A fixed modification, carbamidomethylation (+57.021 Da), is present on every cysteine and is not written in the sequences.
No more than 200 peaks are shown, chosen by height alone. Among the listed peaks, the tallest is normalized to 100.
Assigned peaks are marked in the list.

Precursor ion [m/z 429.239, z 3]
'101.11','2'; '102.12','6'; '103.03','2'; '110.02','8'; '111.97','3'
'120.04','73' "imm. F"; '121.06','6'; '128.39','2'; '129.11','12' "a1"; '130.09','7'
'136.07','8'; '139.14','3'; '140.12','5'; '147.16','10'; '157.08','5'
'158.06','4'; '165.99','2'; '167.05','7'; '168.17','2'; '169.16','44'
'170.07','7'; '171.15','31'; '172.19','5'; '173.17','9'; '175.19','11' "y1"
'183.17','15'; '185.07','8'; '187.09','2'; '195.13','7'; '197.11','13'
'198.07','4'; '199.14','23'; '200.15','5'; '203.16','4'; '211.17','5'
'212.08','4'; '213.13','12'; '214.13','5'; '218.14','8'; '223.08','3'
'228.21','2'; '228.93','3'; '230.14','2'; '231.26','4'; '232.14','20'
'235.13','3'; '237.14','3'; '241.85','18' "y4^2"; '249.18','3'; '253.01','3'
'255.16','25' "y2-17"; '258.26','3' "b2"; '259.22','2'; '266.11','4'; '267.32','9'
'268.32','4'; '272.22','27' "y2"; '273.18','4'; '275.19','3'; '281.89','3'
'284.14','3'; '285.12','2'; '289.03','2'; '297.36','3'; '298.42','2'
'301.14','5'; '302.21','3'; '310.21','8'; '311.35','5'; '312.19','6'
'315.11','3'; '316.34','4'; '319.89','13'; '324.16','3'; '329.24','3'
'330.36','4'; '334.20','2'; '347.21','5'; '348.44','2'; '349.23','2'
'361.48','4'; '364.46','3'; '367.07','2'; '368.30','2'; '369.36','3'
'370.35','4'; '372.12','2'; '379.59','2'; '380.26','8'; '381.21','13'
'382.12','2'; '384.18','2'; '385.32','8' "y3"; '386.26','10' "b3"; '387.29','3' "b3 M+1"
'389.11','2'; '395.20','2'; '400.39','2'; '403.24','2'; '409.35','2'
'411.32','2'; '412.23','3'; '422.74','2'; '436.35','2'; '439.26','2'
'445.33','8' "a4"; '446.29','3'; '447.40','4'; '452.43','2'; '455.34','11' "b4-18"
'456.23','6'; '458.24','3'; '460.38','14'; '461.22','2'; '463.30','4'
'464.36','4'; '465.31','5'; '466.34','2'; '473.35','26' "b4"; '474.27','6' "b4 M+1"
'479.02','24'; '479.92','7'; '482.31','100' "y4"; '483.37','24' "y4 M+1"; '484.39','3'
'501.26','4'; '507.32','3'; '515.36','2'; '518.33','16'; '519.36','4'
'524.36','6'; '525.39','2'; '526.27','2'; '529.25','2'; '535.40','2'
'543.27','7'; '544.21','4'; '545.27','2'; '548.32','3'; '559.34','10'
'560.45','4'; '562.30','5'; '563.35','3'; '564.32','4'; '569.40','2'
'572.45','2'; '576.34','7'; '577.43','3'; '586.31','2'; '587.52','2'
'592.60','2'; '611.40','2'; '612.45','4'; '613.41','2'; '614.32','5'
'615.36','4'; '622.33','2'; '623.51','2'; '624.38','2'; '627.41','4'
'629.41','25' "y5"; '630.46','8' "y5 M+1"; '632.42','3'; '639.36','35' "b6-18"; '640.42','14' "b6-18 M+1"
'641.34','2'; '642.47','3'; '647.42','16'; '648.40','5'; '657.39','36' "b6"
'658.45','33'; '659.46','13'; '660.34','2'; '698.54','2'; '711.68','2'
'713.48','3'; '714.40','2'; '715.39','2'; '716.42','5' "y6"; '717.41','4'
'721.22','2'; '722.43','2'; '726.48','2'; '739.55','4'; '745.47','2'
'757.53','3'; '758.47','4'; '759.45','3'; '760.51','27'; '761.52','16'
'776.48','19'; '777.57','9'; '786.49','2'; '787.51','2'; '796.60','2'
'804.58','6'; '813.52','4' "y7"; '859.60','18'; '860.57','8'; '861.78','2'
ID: RTQSPSFPLPR
How sure: 0.99
Chemical formula: C57H92N18O16
Intensity explained: 34%
Backbone bonds with an ion: 9 of 10
From protein: Uncharacterized protein (TGME49_266630, A0A125YLZ6)
Taxon: Toxoplasma gondii
Neutral mass: 1284.695 Da
Residues whose order the peaks leave open: R1-T2

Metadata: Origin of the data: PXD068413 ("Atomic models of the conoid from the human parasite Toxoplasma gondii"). Sample source (organism): Toxoplasma gondii. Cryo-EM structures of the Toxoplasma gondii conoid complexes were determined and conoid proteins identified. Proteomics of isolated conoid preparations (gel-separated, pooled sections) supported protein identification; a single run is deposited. Isolated conoid preparation run on 12% Bis-Tris SDS-PAGE, lanes cut into three sections and pooled, in-gel trypsin digestion; 2 h gradient on C18 CSH nanocolumn, Orbitrap Eclipse OT-IT-HCD. Enzyme: trypsin. Data acquired on Orbitrap Eclipse. Fragment masses are of low resolution, good to about 0.5 m/z.